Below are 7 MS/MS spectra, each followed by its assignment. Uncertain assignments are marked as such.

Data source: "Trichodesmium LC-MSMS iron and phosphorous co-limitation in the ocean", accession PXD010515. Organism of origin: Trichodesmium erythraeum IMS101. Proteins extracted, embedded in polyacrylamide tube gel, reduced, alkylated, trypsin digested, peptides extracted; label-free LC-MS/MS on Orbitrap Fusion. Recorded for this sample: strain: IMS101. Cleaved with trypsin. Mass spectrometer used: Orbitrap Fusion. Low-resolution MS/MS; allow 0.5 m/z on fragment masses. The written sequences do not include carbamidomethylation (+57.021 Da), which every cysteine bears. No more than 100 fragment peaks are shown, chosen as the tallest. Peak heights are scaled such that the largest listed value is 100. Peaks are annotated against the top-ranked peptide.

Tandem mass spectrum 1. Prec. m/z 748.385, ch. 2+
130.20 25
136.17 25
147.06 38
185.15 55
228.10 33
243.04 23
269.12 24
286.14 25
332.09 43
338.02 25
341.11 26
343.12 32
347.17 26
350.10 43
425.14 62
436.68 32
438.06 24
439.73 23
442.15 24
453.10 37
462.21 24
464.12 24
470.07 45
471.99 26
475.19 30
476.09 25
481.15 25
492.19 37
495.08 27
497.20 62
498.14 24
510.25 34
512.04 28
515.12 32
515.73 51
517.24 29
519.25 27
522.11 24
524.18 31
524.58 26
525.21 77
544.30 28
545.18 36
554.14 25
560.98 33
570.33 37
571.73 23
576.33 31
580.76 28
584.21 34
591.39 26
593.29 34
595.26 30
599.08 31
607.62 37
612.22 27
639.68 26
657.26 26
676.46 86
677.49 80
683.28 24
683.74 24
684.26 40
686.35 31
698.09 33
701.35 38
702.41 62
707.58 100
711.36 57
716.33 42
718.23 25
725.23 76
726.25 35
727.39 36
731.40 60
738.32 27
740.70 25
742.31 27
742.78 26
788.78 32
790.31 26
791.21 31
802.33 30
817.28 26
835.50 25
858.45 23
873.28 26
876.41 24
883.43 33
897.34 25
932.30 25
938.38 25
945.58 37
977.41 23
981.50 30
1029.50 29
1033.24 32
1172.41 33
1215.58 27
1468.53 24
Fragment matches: none
Interpretation: no peptide assigned
Observed mass: 1494.755 Da

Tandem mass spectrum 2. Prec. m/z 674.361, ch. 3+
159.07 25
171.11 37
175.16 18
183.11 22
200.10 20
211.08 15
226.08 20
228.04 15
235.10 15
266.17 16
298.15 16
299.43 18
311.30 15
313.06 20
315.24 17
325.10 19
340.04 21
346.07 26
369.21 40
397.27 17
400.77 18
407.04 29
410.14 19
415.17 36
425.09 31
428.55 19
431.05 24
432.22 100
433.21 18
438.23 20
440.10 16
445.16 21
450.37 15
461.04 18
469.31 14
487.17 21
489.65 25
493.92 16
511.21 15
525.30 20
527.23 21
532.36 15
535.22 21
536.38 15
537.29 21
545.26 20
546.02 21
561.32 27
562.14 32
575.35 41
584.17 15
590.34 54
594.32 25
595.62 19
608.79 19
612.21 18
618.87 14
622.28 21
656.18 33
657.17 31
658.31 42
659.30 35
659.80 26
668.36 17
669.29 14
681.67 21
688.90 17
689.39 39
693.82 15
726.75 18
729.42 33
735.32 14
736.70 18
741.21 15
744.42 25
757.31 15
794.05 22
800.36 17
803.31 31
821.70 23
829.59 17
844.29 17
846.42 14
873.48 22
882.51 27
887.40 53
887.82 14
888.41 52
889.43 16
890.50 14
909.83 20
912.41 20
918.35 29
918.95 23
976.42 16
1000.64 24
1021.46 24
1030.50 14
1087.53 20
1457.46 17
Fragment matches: 175.16 -> y1 | 432.22 -> y4 | 545.26 -> y5 | 658.31 -> y6 | 729.42 -> y7 | 800.36 -> y8 | 887.40 -> y9 | 1000.64 -> y10 | 1021.46 -> b9 | 511.21 -> b9^2 | 415.17 -> y4-NH3 | 527.23 -> y5-H2O | 211.08 -> b2-NH3 | 200.10 -> a2 | 228.04 -> b2 or y2-H2O | 433.21 -> y4 iso1
Interpretation: LNYPEAVAYISAAILEGAR
Conf.: 0.98
Chemical formula: C92H145N23O28
Observed mass: 2020.061 Da

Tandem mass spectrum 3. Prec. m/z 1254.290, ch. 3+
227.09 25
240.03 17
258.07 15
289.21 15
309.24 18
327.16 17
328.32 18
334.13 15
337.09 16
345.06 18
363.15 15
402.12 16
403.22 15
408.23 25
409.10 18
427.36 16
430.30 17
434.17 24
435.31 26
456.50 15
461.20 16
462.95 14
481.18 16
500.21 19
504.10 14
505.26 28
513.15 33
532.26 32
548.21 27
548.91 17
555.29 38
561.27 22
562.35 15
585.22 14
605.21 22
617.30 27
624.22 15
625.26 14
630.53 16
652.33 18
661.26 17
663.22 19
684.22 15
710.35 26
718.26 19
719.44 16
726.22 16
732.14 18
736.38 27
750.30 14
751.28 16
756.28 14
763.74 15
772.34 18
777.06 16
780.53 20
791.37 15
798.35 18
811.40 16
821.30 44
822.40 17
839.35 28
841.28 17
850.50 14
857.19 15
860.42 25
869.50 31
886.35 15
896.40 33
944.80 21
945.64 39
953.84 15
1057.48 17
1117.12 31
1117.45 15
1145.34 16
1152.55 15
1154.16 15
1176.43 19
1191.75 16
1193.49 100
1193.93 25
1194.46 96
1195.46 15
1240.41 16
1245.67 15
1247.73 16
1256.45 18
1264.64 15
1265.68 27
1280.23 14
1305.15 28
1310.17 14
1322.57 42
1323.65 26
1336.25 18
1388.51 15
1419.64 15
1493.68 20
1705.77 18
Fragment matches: 548.21 -> y4 | 663.22 -> y5 | 750.30 -> y6 | 821.30 -> y7 | 548.91 -> y9^2 | 1193.49 -> y10 | 1322.57 -> y11 | 334.13 -> b3 | 435.31 -> b4 | 736.38 -> b7 | 258.07 -> y2-NH3 | 617.30 -> b6-H2O | 718.26 -> b7-H2O | 1419.64 -> b14-H2O | 1057.48 -> b10-H2O or b20^2 | 822.40 -> y7 iso1 | 1323.65 -> y11 iso1
Interpretation: GYLTEATPELPPPAAAFWSLLNVEPQFASDCLQK
Conf.: 0.90
Chemical formula: C173H258N40O52S
Observed mass: 3759.848 Da

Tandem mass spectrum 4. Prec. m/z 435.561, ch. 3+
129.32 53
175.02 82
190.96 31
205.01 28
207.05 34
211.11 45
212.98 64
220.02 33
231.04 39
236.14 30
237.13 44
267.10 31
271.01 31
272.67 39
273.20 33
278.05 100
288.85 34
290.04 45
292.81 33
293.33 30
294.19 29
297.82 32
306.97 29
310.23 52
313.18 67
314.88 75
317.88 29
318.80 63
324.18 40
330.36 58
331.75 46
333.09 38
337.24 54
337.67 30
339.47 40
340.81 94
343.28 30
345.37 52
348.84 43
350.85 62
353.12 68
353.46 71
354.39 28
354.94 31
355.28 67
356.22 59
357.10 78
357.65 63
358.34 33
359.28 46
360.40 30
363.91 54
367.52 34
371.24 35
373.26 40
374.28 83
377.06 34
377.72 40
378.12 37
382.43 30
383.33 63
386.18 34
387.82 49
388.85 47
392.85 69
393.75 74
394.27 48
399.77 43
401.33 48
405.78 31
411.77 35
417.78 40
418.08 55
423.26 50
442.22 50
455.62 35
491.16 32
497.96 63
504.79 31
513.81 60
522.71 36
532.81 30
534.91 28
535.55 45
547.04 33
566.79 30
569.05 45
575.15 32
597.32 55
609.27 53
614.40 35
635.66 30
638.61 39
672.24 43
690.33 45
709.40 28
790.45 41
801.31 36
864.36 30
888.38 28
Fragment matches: none
Interpretation: no reliable match
Observed mass: 1303.661 Da

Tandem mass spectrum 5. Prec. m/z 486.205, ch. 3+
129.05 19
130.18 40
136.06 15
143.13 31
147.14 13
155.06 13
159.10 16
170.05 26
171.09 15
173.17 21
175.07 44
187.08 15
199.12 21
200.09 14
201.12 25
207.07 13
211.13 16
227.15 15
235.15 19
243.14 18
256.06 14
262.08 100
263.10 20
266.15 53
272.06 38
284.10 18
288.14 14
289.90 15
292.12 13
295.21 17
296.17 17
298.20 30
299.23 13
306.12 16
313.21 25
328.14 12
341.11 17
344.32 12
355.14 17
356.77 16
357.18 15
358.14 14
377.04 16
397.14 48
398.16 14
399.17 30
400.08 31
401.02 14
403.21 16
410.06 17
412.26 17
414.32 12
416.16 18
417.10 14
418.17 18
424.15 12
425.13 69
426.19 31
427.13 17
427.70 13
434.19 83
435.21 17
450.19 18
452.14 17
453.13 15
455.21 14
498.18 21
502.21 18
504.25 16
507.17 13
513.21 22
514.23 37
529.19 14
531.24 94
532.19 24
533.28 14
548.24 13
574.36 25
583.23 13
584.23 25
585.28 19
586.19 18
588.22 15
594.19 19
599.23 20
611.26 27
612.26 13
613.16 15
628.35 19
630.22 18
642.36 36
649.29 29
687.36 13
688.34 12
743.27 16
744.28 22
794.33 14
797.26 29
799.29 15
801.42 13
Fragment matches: none
Interpretation: none found
Observed mass: 1455.593 Da

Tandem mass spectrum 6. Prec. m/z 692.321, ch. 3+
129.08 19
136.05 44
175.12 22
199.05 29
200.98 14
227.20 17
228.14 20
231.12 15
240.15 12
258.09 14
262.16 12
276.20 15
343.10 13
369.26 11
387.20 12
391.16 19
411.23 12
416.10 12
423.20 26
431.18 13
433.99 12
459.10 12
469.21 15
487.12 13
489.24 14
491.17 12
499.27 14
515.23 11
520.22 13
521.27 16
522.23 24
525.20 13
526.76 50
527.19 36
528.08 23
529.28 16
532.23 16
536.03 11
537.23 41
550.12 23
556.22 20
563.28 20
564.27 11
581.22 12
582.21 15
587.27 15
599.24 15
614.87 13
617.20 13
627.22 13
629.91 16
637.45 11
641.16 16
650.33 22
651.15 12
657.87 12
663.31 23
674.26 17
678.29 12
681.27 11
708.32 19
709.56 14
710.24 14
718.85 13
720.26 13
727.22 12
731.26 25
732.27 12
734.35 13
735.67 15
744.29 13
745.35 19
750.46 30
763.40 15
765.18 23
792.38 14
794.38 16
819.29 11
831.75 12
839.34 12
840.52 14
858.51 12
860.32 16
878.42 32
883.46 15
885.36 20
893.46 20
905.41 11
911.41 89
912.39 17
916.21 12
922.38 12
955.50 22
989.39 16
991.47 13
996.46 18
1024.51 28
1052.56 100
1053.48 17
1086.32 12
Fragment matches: none
Interpretation: unknown
Observed mass: 2073.941 Da

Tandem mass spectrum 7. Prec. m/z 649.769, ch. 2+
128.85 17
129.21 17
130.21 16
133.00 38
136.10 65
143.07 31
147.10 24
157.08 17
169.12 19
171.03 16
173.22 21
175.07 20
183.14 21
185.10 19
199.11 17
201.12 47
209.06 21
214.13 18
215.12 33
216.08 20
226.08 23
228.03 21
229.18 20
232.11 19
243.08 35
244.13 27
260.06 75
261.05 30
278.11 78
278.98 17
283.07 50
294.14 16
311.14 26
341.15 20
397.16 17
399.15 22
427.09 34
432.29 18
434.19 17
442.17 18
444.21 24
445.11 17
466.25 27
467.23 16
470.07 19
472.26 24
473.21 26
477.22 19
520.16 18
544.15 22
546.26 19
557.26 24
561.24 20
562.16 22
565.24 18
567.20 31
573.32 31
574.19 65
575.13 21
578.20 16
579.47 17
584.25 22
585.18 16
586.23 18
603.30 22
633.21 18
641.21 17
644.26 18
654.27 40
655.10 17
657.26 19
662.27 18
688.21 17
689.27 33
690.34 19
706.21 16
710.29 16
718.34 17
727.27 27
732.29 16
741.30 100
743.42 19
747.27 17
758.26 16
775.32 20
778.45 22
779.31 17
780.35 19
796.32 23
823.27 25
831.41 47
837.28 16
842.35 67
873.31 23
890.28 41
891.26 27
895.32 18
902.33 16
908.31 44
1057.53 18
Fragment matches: 278.11 -> y2 | 444.21 -> b4 | 706.21 -> b6 | 908.31 -> b8 | 260.06 -> y2-H2O | 199.11 -> b2-NH3 | 427.09 -> b4-NH3 | 573.32 -> b5-H2O | 688.21 -> b6-H2O | 775.32 -> b7-H2O | 890.28 -> b8-H2O
Interpretation: QSNNFDSDICV
Conf.: 0.90
Chemical formula: C52H79N15O22S
Observed mass: 1297.523 Da